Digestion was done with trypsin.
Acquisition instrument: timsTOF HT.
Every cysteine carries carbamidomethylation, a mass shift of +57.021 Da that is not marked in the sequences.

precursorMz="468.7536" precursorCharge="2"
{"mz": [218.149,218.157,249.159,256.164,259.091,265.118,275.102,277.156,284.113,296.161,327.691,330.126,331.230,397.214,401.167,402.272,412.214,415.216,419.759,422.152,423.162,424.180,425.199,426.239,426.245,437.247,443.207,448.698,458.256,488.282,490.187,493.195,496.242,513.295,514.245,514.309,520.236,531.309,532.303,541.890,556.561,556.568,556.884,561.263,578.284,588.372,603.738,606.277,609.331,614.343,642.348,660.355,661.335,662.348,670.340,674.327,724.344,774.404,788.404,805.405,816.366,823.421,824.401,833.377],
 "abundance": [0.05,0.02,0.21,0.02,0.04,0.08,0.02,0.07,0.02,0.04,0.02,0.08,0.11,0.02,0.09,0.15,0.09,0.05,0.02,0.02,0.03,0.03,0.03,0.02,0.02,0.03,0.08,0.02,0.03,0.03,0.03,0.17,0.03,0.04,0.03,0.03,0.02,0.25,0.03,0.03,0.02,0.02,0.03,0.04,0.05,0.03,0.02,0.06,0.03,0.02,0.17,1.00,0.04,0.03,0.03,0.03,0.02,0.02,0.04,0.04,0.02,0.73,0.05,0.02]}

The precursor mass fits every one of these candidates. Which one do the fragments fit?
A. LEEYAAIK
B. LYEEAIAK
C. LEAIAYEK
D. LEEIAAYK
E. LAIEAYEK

LYEEAIAK, choice B.

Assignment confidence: high, 99%
Matched peaks: y2 = 218.15, y3 = 331.23, y4 = 402.27, y5 = 531.31, y6 = 660.36, y7 = 823.42, y7²⁺ = 412.21, b2 = 277.16, b5 = 606.28, y5-H2O = 513.30, y6-H2O = 642.35, y7-H2O = 805.41, a2 = 249.16, a5 = 578.28, internal AIA = 256.16, internal EE = 259.09, internal YEE = 422.15, internal YEEA = 493.20